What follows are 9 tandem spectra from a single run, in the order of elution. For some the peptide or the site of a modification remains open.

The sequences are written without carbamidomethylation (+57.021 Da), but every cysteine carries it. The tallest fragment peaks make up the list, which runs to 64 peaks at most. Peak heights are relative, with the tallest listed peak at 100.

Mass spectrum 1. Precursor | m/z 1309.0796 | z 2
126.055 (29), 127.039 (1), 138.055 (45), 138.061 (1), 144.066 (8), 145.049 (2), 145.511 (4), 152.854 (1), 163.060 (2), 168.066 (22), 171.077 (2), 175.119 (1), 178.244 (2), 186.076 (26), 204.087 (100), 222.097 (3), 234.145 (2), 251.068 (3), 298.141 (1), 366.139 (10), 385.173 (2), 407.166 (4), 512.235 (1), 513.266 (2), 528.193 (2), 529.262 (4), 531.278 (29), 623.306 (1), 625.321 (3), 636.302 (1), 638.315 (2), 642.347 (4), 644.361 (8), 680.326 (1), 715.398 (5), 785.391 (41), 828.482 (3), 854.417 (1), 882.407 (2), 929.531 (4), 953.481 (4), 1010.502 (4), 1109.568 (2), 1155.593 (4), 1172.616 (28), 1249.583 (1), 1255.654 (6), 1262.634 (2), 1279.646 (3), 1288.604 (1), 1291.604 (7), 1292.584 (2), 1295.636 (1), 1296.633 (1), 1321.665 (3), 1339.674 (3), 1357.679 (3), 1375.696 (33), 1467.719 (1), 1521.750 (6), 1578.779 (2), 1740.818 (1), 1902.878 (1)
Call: N[Glycan:HexNAc4Hex3Fuc1]ETLALPAESK (0.90)
PTMs: an N-glycan of composition HexNAc4Hex3Fuc1 on N1 | Calculated monoisotopic mass: 2616.1423 Da
Ions assigned: [(138.055, "HexNAc fragment"), (144.066, "HexNAc fragment"), (168.066, "HexNAc-2H2O"), (186.076, "HexNAc-H2O"), (204.087, "HexNAc"), (234.145, "y2"), (298.141, "internal PAE"), (366.139, "HexHexNAc"), (385.173, "internal PAES"), (512.235, "b5-NH3"), (513.266, "y5-H2O"), (528.193, "Hex2HexNAc"), (529.262, "b5"), (531.278, "y5"), (625.321, "b6-NH3"), (642.347, "b6"), (644.361, "y6"), (715.398, "y7"), (828.482, "y8"), (929.531, "y9"), (1172.616, "Y0"), (1375.696, "Y1"), (1521.750, "Y1+Fuc"), (1578.779, "Y2"), (1740.818, "Y3"), (1902.878, "Y4")]

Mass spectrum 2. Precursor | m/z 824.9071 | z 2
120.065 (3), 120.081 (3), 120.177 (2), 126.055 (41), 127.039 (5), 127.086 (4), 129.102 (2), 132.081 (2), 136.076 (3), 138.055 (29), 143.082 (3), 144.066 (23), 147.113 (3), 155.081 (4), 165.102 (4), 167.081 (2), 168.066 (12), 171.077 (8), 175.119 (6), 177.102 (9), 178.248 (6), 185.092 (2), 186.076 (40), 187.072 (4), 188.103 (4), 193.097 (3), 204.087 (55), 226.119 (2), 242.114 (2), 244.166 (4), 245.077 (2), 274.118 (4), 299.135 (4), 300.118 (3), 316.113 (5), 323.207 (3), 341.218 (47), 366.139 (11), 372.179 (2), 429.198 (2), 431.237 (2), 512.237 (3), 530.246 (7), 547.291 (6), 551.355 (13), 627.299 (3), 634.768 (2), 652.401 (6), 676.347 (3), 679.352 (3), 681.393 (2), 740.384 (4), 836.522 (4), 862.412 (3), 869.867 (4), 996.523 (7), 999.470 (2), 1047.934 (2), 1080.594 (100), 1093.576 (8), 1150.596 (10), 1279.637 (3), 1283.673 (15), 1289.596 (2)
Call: DEAIT[Glycan:O-HexNAc2Hex1]PLPPK (0.90)
PTMs: O-linked sugar of composition HexNAc2Hex1 on T5 | Calculated monoisotopic mass: 1647.7978 Da
Ions assigned: [(129.102, "y1-H2O"), (138.055, "HexNAc fragment"), (144.066, "HexNAc fragment"), (147.113, "y1"), (168.066, "HexNAc-2H2O"), (186.076, "HexNAc-H2O"), (204.087, "HexNAc"), (244.166, "y2"), (245.077, "b2"), (316.113, "b3"), (323.207, "y3-H2O"), (341.218, "y3"), (366.139, "HexHexNAc"), (429.198, "b4"), (512.237, "b5-H2O"), (530.246, "b5"), (551.355, "y5"), (627.299, "b6"), (652.401, "y6"), (740.384, "b7"), (836.522, "y8"), (1080.594, "Y0"), (1283.673, "Y1")]

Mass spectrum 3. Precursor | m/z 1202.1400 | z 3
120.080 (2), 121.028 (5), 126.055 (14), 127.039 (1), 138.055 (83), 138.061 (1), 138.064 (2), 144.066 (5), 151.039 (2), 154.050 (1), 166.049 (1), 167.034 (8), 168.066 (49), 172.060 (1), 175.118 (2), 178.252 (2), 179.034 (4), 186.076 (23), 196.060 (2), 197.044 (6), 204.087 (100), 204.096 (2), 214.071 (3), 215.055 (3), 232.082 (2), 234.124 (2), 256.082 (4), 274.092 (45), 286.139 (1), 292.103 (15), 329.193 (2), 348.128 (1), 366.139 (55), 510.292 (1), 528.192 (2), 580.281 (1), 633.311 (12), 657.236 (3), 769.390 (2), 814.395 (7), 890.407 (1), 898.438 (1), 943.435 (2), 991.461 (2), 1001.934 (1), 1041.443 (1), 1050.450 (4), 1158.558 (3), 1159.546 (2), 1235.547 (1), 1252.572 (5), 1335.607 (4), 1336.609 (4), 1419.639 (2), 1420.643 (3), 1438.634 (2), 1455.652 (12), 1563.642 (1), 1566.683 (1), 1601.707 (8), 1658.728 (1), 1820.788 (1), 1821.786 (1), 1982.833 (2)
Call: N[Glycan:HexNAc4Hex5Fuc1NeuAc2]FTAADWGQSR as its M+1 isotope (0.90)
PTMs: an N-glycan of composition HexNAc4Hex5Fuc1NeuAc2 on N1 | Calculated monoisotopic mass: 3602.3936 Da
Ions assigned: [(120.080, "imm(F)"), (138.055, "HexNAc fragment"), (144.066, "HexNAc fragment"), (168.066, "HexNAc-2H2O"), (175.118, "y1"), (186.076, "HexNAc-H2O"), (204.087, "HexNAc"), (234.124, "a2"), (274.092, "NeuAc-H2O"), (292.103, "NeuAc"), (366.139, "HexHexNAc"), (528.192, "Hex2HexNAc"), (633.311, "y5"), (657.236, "HexHexNAcNeuAc"), (890.407, "y8"), (991.461, "y9"), (1252.572, "Y0"), (1455.652, "Y1"), (1601.707, "Y1+Fuc"), (1658.728, "Y2"), (1820.788, "Y3"), (1821.786, "Y3 iso1"), (1982.833, "Y4")]

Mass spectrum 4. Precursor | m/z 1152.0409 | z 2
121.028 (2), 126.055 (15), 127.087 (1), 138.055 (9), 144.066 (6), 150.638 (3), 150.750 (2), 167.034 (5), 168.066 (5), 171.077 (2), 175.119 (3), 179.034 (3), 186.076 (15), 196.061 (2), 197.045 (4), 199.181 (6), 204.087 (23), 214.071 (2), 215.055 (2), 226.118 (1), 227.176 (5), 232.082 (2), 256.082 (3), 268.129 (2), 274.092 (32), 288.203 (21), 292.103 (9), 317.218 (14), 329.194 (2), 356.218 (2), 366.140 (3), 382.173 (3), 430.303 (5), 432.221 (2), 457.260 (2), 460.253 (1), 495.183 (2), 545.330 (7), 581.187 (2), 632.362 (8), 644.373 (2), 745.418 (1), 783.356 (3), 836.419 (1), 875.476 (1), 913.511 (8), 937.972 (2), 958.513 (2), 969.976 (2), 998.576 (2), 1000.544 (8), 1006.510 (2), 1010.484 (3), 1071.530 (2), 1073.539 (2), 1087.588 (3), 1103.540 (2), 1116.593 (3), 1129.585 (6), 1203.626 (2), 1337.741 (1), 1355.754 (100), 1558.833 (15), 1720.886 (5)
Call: LLESPATALGDIR and O-linked sugar of composition HexNAc1Hex1NeuAc2 (+947.323 Da), position not fixed by the fragments (0.90)
Ions assigned: [(138.055, "HexNAc fragment"), (144.066, "HexNAc fragment"), (168.066, "HexNAc-2H2O"), (175.119, "y1"), (186.076, "HexNAc-H2O"), (199.181, "a2"), (204.087, "HexNAc"), (227.176, "b2"), (274.092, "NeuAc-H2O"), (288.203, "y2"), (292.103, "NeuAc"), (356.218, "b3"), (366.140, "HexHexNAc"), (457.260, "y9 2+"), (460.253, "y4"), (644.373, "y6"), (745.418, "y7"), (913.511, "y9"), (1000.544, "y10"), (1129.585, "y11"), (1355.754, "Y0"), (1558.833, "Y1")]

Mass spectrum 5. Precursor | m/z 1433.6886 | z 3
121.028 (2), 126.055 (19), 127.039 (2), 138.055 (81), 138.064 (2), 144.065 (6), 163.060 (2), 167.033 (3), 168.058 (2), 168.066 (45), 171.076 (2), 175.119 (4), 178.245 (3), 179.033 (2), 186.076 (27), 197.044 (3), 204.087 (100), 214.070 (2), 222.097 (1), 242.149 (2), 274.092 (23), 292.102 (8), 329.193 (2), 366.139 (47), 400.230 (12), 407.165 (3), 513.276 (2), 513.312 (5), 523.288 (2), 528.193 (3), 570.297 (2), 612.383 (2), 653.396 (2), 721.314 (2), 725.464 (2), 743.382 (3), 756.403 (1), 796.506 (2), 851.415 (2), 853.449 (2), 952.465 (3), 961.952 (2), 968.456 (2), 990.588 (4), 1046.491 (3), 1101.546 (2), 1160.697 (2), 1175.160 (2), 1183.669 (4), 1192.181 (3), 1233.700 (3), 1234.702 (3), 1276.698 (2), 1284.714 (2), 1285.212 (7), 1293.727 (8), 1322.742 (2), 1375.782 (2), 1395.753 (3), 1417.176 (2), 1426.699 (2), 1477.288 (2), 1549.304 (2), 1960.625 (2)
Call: QLINALQIN[Glycan:HexNAc4Hex5NeuAc1]NTAVGHALVLPAGR as its M+2 isotope (0.90)
PTMs: an N-glycan of composition HexNAc4Hex5NeuAc1 on N9 | Calculated monoisotopic mass: 4296.0266 Da
Ions assigned: [(138.055, "HexNAc fragment"), (144.065, "HexNAc fragment"), (168.066, "HexNAc-2H2O"), (175.119, "y1"), (186.076, "HexNAc-H2O"), (204.087, "HexNAc"), (242.149, "b2"), (274.092, "NeuAc-H2O"), (292.102, "NeuAc"), (366.139, "HexHexNAc"), (400.230, "y4"), (513.312, "y5"), (523.288, "b5-NH3"), (528.193, "Hex2HexNAc"), (612.383, "y6"), (653.396, "b6"), (725.464, "y7"), (796.506, "y8"), (990.588, "y10"), (1160.697, "y12"), (1192.181, "Y0 2+"), (1276.698, "b12-H2O"), (1293.727, "Y1 2+"), (1375.782, "y14")]

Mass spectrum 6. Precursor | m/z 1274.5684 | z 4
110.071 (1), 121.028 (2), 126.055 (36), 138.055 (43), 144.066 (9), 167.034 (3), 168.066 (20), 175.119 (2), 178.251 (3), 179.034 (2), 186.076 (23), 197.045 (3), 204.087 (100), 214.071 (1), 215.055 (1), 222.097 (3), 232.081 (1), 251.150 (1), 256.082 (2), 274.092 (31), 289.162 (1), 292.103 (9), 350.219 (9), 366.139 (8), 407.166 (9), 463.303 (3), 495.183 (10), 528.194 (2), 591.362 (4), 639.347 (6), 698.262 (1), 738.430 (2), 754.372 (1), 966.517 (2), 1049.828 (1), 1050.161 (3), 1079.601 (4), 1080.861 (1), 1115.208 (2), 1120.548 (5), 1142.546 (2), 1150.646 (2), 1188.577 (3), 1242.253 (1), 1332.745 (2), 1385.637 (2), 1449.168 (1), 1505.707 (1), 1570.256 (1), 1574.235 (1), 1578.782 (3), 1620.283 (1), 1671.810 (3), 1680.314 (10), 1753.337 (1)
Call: VIHLQFNNIASITDDTFCKAN[Glycan:HexNAc5Hex3Fuc1NeuAc1]DTSYIR (0.90)
PTMs: an N-glycan of composition HexNAc5Hex3Fuc1NeuAc1 on N21 | Calculated monoisotopic mass: 5094.2433 Da
Ions assigned: [(110.071, "imm(H)"), (138.055, "HexNAc fragment"), (144.066, "HexNAc fragment"), (168.066, "HexNAc-2H2O"), (175.119, "y1"), (186.076, "HexNAc-H2O"), (204.087, "HexNAc"), (251.150, "internal IH"), (274.092, "NeuAc-H2O"), (292.103, "NeuAc"), (350.219, "b3"), (366.139, "HexHexNAc"), (463.303, "b4"), (528.194, "Hex2HexNAc"), (591.362, "b5"), (639.347, "y5"), (738.430, "b6"), (754.372, "y6"), (966.517, "b8"), (1079.601, "b9"), (1120.548, "Y1 3+"), (1150.646, "b10"), (1242.253, "Y3 3+"), (1332.745, "b12-H2O"), (1578.782, "Y0 2+"), (1680.314, "Y1 2+"), (1753.337, "Y1+Fuc 2+")]

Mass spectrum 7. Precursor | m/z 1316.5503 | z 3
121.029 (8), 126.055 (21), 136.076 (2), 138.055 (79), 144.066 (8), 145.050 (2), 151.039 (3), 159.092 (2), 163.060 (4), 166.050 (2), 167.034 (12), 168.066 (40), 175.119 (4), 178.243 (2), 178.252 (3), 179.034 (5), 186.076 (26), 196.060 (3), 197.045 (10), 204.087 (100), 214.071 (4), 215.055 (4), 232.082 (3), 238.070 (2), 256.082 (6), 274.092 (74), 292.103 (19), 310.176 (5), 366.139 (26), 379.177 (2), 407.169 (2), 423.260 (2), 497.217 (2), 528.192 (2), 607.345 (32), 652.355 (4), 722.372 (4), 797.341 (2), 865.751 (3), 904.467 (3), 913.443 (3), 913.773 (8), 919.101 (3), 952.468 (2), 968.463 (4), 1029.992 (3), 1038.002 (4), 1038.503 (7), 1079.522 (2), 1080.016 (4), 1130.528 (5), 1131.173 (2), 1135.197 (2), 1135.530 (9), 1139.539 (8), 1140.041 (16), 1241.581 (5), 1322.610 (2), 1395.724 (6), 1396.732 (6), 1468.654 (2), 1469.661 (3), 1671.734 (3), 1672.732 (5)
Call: YFWYHN[Glycan:HexNAc3Hex6NeuAc1]DTLLDPSLYK (0.90)
PTMs: an N-glycan of composition HexNAc3Hex6NeuAc1 on N6 | Calculated monoisotopic mass: 3946.6341 Da
Ions assigned: [(136.076, "imm(Y)"), (138.055, "HexNAc fragment"), (144.066, "HexNAc fragment"), (159.092, "imm(W)"), (168.066, "HexNAc-2H2O"), (186.076, "HexNAc-H2O"), (204.087, "HexNAc"), (274.092, "NeuAc-H2O"), (292.103, "NeuAc"), (310.176, "y2"), (366.139, "HexHexNAc"), (423.260, "y3"), (497.217, "b3"), (528.192, "Hex2HexNAc"), (607.345, "y5"), (722.372, "y6"), (797.341, "b5"), (1038.002, "Y0 2+"), (1038.503, "Y0 2+ iso1"), (1139.539, "Y1 2+"), (1140.041, "Y1 2+ iso1"), (1468.654, "b11"), (1469.661, "b11 iso1")]

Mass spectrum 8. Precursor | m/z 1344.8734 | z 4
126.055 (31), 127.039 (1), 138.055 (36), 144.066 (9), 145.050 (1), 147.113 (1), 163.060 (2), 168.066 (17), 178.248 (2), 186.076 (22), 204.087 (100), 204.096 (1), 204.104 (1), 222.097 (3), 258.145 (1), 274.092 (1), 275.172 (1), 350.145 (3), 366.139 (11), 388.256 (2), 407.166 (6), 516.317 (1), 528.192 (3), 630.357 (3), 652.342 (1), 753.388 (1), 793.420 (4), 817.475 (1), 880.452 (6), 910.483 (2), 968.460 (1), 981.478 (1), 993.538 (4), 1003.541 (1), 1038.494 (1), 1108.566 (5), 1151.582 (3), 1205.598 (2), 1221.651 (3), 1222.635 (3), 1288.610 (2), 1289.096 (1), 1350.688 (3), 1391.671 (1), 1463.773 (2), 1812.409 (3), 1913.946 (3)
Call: no confident match

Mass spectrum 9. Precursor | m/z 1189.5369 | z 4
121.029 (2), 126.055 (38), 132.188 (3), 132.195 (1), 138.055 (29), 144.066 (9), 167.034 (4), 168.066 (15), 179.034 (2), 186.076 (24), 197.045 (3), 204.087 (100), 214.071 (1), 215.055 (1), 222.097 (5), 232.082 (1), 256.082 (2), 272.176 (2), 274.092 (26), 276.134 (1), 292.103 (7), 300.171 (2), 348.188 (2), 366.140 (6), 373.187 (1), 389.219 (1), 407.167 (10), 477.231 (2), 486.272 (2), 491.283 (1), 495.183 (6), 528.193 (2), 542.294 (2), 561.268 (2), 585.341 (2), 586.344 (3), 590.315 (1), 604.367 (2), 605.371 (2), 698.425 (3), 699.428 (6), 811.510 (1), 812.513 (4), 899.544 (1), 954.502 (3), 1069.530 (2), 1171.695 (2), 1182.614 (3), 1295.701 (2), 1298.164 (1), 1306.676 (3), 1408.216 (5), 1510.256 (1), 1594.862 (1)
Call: AFENVTDLQWLILDHNLLENSK, glycosylated (about 2143 Da of glycan, composition uncertain) (0.90)
Ions assigned: [(138.055, "HexNAc fragment"), (144.066, "HexNAc fragment"), (168.066, "HexNAc-2H2O"), (186.076, "HexNAc-H2O"), (204.087, "HexNAc"), (272.176, "internal WL-CO"), (300.171, "internal WL"), (348.188, "y3"), (366.140, "HexHexNAc"), (477.231, "y4"), (528.193, "Hex2HexNAc"), (561.268, "b5"), (590.315, "y5"), (954.502, "y8"), (1069.530, "y9"), (1182.614, "y10"), (1295.701, "y11"), (1306.676, "Y0 2+"), (1408.216, "Y1 2+"), (1594.862, "y13")]

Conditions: Species of origin: Homo sapiens. Pulverised disc tissue extracted with 4M GuHCl, ethanol precipitated, reduced/alkylated, trypsin/LysC digested, high-pH reversed-phase fractionated into 4 fractions; nanoLC C18 50 cm, Orbitrap Fusion Lumos, positive DDA, HCD, label-free MaxQuant LFQ. Experimental condition: material: intervertebral disc; extract: 4M guanidine hydrochloride extract, tryptic peptides; fraction: high pH reversed-phase fraction 2. Peptides were produced with trypsin as the protease. Acquisition: HCD on Orbitrap Fusion Lumos.